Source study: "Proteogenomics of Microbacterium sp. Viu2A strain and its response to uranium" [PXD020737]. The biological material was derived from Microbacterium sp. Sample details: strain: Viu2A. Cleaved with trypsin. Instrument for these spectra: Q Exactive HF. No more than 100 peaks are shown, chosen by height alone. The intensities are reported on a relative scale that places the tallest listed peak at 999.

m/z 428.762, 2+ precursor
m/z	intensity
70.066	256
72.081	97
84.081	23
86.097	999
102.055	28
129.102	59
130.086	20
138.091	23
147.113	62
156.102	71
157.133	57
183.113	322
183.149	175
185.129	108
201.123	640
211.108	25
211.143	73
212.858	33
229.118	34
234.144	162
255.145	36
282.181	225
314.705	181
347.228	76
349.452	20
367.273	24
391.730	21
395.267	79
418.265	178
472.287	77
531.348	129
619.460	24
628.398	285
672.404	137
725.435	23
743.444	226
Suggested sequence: EVPLAISK (99%)
Intensity explained: 79%
Precursor neutral mass: 855.509 Da
Peak assignments: 147.113 y_1 | 234.144 y_2 | 347.228 y_3 | 418.265 y_4 | 531.348 y_5 | 628.398 y_6 | 314.705 y_6^2+ | 229.118 b_2 | 129.102 y_1-H2O | 130.086 y_1-NH3 | 211.108 b_2-H2O | 102.055 a_1 | 201.123 a_2 | 157.133 internal LA-CO | 183.149 internal PL-CO | 185.129 internal LA | 211.143 internal PL | 282.181 internal PLA | 395.267 internal PLAI | 70.066 immonium P | 72.081 immonium V | 84.081 immonium K-NH3 | 86.097 immonium L/I